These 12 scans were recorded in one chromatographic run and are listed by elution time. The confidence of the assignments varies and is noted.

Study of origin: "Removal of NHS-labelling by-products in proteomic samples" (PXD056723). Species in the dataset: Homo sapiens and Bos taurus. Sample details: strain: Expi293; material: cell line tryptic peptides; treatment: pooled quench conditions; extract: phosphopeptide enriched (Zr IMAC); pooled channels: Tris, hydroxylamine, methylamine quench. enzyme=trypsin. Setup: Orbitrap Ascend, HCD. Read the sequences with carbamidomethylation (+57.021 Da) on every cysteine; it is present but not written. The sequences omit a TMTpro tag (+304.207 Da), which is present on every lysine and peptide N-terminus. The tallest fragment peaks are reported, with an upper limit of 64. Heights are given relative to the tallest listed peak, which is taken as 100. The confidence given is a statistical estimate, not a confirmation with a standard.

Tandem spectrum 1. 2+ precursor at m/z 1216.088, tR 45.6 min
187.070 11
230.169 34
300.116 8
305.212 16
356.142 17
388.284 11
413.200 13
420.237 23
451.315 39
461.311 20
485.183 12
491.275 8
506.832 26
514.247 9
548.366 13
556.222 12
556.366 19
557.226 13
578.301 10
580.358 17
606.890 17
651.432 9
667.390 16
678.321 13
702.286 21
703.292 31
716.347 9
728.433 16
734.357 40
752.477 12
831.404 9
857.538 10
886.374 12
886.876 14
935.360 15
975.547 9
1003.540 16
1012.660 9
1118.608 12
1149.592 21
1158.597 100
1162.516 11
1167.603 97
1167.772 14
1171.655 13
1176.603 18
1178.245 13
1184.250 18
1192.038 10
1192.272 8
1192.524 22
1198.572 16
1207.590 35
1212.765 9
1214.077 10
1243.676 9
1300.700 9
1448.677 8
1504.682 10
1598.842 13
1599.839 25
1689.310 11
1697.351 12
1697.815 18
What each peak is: 451.315 y1+ | 651.432 y3+ | 752.477 y4+ | 1598.842 y14+ | 420.237 b1+ | 491.275 b2+ | 578.301 b3+ | 734.357 b5-H3PO4+ | 831.404 b6-H3PO4+ | 305.212 tag ion | 1599.839 y14+ isotope
Ranking:
1) DASSS(+79.97)PASTASSASSTSLK as its M+1 isotope - fair, 80%
2) DASS(+79.97)SPASTASSASSTSLK as its M+1 isotope - speculative, 15%
Too few site-determining ions to place the modification firmly.

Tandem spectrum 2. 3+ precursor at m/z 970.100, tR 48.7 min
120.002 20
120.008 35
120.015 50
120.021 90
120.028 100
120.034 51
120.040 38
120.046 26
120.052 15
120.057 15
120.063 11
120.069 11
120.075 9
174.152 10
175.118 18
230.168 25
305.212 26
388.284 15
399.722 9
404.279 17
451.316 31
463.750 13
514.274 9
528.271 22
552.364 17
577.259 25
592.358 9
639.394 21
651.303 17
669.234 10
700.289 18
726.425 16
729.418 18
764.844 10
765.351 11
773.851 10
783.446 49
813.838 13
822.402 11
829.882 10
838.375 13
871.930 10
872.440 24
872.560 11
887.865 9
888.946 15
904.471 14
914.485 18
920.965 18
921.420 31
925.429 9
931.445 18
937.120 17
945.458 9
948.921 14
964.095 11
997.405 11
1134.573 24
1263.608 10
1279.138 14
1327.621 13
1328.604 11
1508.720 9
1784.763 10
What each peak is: 451.316 y1+ | 552.364 y2+ | 639.394 y3+ | 726.425 y4+ | 783.446 y5+ | 914.485 y6+ | 1134.573 y8+ | 1263.608 y9+ | 1508.720 y12+ | 404.279 b1+ | 592.358 b3+ | 729.418 b4+ | 577.259 b7++ | 700.289 b9++ | 997.405 b15++ | 399.722 b5-H3PO4++ | 463.750 b6-H3PO4++ | 528.271 b7-H3PO4++ | 651.303 b9-H3PO4++ | 773.851 b12-H3PO4++ | 813.838 b12-H2O++ | 838.375 b13-H3PO4++ | 964.095 precursor-NH3+++ | 305.212 tag ion
Ranking:
1) VSTHS(+79.97)QEMDSGTEYGMGSSTK as its M+1 isotope - firm, 99%

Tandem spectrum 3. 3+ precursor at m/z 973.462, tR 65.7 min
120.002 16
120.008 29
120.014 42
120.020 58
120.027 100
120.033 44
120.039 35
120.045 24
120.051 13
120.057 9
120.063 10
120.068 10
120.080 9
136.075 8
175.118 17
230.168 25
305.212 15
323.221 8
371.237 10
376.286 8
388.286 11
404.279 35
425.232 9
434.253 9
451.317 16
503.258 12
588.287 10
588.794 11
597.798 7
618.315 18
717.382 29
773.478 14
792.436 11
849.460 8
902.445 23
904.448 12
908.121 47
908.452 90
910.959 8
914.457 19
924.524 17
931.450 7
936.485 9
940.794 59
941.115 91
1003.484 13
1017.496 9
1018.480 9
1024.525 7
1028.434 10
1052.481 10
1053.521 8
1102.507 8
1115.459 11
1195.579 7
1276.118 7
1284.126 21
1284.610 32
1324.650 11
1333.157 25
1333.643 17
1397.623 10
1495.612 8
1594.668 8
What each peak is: 175.118 y1+ | 371.237 y3+ | 1028.434 y10+ | 1115.459 y11+ | 404.279 b1+ | 792.436 b5+ | 849.460 b6+ | 936.485 b7+ | 1017.496 y11-H3PO4+ | 376.286 a1+ | 136.075 Y immonium | 305.212 tag ion
Ranking:
1) VTGTEGSSSTLVDYTSTSSTGGS(+79.97)PVR as its M+1 isotope - speculative, 25%
2) VTGTEGSSSTLVDYTSTSS(+79.97)TGGSPVR as its M+1 isotope - speculative, 15%
3) VTGTEGSSSTLVDYTSTS(+79.97)STGGSPVR as its M+1 isotope - speculative, 10%
4) VTGTEGSS(+79.97)STLVDYTSTSSTGGSPVR as its M+1 isotope - speculative, 10%
5) another sequence or form - tentative, 40%
Too few site-determining ions to place the modification firmly.

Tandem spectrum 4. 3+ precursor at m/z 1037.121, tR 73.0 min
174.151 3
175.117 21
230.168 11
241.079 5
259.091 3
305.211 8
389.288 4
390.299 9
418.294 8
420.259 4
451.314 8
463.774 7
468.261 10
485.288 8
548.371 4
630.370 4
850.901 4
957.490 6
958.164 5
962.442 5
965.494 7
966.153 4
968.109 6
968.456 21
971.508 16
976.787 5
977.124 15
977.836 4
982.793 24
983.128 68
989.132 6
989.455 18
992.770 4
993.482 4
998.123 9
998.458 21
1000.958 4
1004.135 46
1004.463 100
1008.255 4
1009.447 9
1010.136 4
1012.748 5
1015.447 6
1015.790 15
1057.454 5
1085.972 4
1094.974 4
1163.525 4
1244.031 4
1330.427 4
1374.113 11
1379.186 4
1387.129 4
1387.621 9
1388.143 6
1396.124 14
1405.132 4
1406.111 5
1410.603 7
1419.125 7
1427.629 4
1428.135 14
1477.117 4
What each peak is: 175.117 y1+ | 485.288 y4+ | 420.259 y8++ | 463.774 y9++ | 850.901 y15++ | 1009.447 y18++ | 418.294 b1+ | 468.261 y4-NH3+ | 630.370 b3-CH4SO+ | 993.482 b6-H3PO4+ | 390.299 a1+ | 1015.447 precursor-CH4SO+++ | 305.211 tag ion
Ranking:
1) IM(+15.99)EETS(+79.97)GMEEEEEEESIAAVPGRR as its M+1 isotope - fair, 65%
2) IM(+15.99)EET(+79.97)SGMEEEEEEESIAAVPGRR as its M+1 isotope - speculative, 20%
Too few site-determining ions to place the modification firmly.

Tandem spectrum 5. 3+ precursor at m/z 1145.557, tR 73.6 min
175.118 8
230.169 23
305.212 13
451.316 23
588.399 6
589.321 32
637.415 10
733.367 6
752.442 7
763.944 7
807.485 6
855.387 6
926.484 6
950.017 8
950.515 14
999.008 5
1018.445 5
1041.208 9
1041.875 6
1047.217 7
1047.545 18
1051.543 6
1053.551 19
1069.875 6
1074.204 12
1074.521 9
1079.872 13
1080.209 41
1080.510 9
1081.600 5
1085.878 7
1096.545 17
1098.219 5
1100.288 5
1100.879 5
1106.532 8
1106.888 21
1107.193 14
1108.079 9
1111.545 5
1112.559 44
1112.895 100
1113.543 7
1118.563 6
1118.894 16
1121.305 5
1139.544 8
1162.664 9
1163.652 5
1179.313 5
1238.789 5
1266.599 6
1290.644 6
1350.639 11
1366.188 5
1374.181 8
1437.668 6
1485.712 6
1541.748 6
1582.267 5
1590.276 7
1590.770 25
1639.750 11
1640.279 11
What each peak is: 451.316 y1+ | 637.415 y3+ | 752.442 y4+ | 763.944 y9++ | 950.017 y13++ | 1374.181 y21++ | 855.387 b5+ | 1018.445 b6+ | 999.008 y14-NH3++ | 589.321 b3-H3PO4+ | 1437.668 b11-H3PO4+ | 1112.559 precursor-H3PO4+++ | 1139.544 precursor-NH3+++ | 305.212 tag ion | 950.515 y13++ isotope | 1112.895 precursor-H3PO4+++ isotope
Ranking:
1) TNS(+79.97)PAYSDISDAGEDGEGKVDSVK as its M+1 isotope - good, 85%
2) another sequence or form - speculative, 15%

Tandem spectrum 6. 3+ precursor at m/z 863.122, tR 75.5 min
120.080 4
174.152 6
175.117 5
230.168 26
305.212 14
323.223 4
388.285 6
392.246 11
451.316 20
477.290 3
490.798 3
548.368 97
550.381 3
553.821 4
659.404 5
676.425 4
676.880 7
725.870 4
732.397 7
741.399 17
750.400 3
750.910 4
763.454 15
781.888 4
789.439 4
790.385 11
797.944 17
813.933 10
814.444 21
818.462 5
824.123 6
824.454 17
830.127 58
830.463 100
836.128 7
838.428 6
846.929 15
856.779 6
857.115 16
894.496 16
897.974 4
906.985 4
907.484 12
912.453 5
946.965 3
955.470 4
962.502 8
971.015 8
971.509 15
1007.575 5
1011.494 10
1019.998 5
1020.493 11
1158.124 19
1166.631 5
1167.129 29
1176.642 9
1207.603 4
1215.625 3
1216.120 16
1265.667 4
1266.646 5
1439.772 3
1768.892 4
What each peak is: 451.316 y1+ | 548.368 y2+ | 676.425 y3+ | 763.454 y4+ | 894.496 y5+ | 1007.575 y6+ | 1265.667 y8+ | 392.246 b1+ | 725.870 b8++ | 790.385 b9++ | 846.929 b10++ | 912.453 b11++ | 1019.998 b13++ | 659.404 y3-NH3+ | 490.798 b4-H3PO4++ | 676.880 b8-H3PO4++ | 741.399 b9-H3PO4++ | 781.888 b9-NH3++ | 797.944 b10-H3PO4++ | 838.428 b10-NH3++ | 906.985 b12-H3PO4++ | 946.965 b12-H2O++ | 971.015 b13-H3PO4++ | 1011.494 b13-NH3++ | 830.127 precursor-H3PO4+++ | 856.779 precursor-H2O+++ | 857.115 precursor-NH3+++ | 305.212 tag ion | 830.463 precursor-H3PO4+++ isotope | 907.484 b12-H3PO4++ isotope | 971.509 b13-H3PO4++ isotope | 1020.493 b13++ isotope
Ranking:
1) SS(+79.97)SKGSVEEIMSQPK as its M+1 isotope - tentative, 45%
2) SSS(+79.97)KGSVEEIMSQPK as its M+1 isotope - tentative, 40%
3) SSSKGS(+79.97)VEEIMSQPK as its M+1 isotope - speculative, 10%
4) S(+79.97)SSKGSVEEIMSQPK as its M+1 isotope - speculative, 5%
Too few site-determining ions to place the modification firmly.

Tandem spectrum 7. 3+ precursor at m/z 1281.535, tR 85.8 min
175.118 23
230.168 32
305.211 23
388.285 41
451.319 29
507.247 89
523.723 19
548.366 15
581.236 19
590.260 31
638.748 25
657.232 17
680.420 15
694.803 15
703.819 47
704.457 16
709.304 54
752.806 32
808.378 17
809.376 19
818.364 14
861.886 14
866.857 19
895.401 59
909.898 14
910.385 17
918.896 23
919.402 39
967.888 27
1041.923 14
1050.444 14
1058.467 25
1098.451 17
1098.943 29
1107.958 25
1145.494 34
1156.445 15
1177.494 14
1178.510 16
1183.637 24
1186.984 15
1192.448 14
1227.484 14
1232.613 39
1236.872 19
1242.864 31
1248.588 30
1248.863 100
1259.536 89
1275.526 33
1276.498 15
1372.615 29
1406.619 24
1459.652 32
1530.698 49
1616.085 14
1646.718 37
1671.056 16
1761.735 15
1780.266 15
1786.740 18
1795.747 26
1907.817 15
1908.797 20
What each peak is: 175.118 y1+ | 507.247 y5+ | 709.304 y7+ | 808.378 y8+ | 895.401 y9+ | 1058.467 y10+ | 1145.494 y11+ | 1259.536 y12+ | 1372.615 y13+ | 1459.652 y14+ | 1530.698 y15+ | 1907.817 y18+ | 523.723 b6++ | 581.236 b7++ | 1276.498 b8+ | 638.748 b8++ | 752.806 b10++ | 866.857 b12++ | 910.385 b13++ | 967.888 b14++ | 1098.943 b16++ | 1156.445 b17++ | 1178.510 b8-H3PO4+ | 1406.619 b10-H3PO4+ | 703.819 b10-H3PO4++ | 918.896 b14-H3PO4++ | 1275.526 precursor-NH3+++ | 305.211 tag ion | 809.376 y8+ isotope | 919.402 b14-H3PO4++ isotope
Ranking:
1) RSSS(+79.97)EDDDLDVESDFDDASINSYSVSDGSTSR as its M+1 isotope - speculative, 35%
2) RS(+79.97)SSEDDDLDVESDFDDASINSYSVSDGSTSR as its M+1 isotope - speculative, 30%
3) RSS(+79.97)SEDDDLDVESDFDDASINSYSVSDGSTSR as its M+1 isotope - speculative, 30%
Too few site-determining ions to place the modification firmly.

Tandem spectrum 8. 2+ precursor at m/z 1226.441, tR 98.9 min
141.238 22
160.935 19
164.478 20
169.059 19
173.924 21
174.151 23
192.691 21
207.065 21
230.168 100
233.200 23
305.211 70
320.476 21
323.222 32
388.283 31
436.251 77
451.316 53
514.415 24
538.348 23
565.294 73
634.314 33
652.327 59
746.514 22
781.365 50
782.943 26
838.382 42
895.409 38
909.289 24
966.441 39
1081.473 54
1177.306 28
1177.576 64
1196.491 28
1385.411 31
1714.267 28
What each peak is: 436.251 b1+ | 565.294 b2+ | 652.327 b3+ | 781.365 b4+ | 838.382 b5+ | 895.409 b6+ | 966.441 b7+ | 634.314 b3-H2O+ | 305.211 tag ion
Ranking:
1) MESEGGAEDS(+79.97)AEEGDPLDDD - fair, 80%
2) another sequence or form - speculative, 20%

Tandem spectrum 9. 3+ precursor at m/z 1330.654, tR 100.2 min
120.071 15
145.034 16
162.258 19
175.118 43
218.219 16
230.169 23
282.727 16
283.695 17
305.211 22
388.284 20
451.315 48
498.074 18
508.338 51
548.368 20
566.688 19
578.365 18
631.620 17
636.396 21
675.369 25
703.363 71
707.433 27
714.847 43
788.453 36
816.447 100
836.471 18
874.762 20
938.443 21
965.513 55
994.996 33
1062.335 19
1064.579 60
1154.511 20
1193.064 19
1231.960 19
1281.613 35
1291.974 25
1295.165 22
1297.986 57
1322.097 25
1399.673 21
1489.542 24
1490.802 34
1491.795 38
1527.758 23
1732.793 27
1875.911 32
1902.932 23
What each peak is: 451.315 y1+ | 508.338 y2+ | 636.396 y3+ | 707.433 y4+ | 836.471 y5+ | 965.513 y6+ | 1064.579 y7+ | 1490.802 y11+ | 703.363 b4+ | 816.447 b5+ | 714.847 b11++ | 1527.758 b12+ | 1875.911 b15+ | 938.443 b15++ | 994.996 b16++ | 1732.793 b29-NH3++ | 675.369 a4+ | 788.453 a5+ | 305.211 tag ion | 1491.795 y11+ isotope
Ranking:
1) SSSHLPANSQDVQGYITNQS(+79.97)PESIVEEAQGK as its M+1 isotope - fair, 80%
2) another sequence or form - speculative, 20%

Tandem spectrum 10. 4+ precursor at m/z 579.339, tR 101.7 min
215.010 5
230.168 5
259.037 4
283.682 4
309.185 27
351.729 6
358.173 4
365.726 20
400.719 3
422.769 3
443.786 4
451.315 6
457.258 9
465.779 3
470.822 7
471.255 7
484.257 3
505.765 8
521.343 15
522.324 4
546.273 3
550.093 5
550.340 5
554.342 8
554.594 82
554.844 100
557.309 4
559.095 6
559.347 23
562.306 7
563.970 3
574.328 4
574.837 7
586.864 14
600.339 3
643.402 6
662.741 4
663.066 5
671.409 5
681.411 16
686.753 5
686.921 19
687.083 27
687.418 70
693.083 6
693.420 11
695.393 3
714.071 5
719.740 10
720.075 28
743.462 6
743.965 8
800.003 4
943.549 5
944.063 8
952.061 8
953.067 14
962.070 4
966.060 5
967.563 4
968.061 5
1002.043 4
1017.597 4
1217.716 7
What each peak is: 451.315 y1+ | 470.822 y3++ | 521.343 y4++ | 586.864 y5++ | 643.402 y6++ | 686.921 y7++ | 743.462 y8++ | 800.003 y9++ | 358.173 b3++ | 471.255 b5++ | 309.185 b3-H3PO4++ | 365.726 b4-H3PO4++ | 465.779 b6-H3PO4++ | 505.765 b6-H2O++ | 522.324 b7-H3PO4++ | 562.306 b7-H2O++ | 554.594 precursor-H3PO4++++ | 574.837 precursor-NH3++++ | 554.844 precursor-H3PO4++++ isotope | 687.418 y7++ isotope | 743.965 y8++ isotope
Ranking:
1) RSS(+79.97)LLSLMTGKK as its M+1 isotope - fair, 70%
2) RS(+79.97)SLLSLMTGKK as its M+1 isotope - speculative, 25%
Too few site-determining ions to place the modification firmly.

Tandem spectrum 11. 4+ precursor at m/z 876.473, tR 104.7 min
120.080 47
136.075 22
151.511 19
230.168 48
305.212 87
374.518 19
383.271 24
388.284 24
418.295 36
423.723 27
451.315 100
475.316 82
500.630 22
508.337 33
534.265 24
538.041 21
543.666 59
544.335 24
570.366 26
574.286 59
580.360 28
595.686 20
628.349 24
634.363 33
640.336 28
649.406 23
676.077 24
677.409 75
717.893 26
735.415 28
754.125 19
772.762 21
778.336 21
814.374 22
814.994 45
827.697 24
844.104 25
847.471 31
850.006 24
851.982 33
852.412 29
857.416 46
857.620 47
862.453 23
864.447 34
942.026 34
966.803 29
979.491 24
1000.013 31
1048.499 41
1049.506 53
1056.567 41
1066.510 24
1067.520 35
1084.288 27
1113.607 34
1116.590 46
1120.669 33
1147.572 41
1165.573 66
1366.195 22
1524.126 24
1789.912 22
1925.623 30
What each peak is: 451.315 y1+ | 580.360 y2+ | 677.409 y3+ | 814.994 y9++ | 543.666 y9+++ | 942.026 y11++ | 628.349 y11+++ | 418.295 b1+ | 634.363 b3+ | 735.415 b4+ | 864.447 b5+ | 979.491 b6+ | 1066.510 b7+ | 1165.573 b8+ | 1048.499 b7-H2O+ | 1147.572 b8-H2O+ | 305.212 tag ion | 1049.506 b7-H2O+ isotope | 1067.520 b7+ isotope
Ranking:
1) LSETEDSVIIIDSS(+79.97)PTALKHPEK as its M+1 isotope - fair, 75%
2) LSETEDSVIIIDS(+79.97)SPTALKHPEK as its M+1 isotope - speculative, 20%
Too few site-determining ions to place the modification firmly.

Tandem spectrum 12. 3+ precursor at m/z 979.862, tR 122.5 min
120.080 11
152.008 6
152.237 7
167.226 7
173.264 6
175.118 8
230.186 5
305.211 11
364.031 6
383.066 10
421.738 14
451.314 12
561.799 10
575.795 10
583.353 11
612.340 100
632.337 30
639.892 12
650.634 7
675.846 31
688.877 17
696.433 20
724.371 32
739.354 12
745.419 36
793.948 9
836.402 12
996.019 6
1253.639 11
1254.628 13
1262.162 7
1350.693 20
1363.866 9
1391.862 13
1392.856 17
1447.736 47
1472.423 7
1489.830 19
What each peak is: 175.118 y1+ | 612.340 y6+ | 1253.639 y13+ | 1350.693 y14+ | 675.846 y14++ | 1447.736 y15+ | 724.371 y15++ | 575.795 b7++ | 632.337 b8++ | 688.877 b9++ | 1489.830 b10+ | 745.419 b10++ | 793.948 b11++ | 421.738 b5-H3PO4++ | 583.353 b8-H3PO4++ | 639.892 b9-H3PO4++ | 1391.862 b10-H3PO4+ | 696.433 b10-H3PO4++ | 305.211 tag ion | 1392.856 b10-H3PO4+ isotope
Ranking:
1) SRQPS(+79.97)PLLLLPPPAGLTSDPGPSVR as its M+1 isotope - fair, 75%
2) S(+79.97)RQPSPLLLLPPPAGLTSDPGPSVR as its M+1 isotope - speculative, 15%
Too few site-determining ions to place the modification firmly.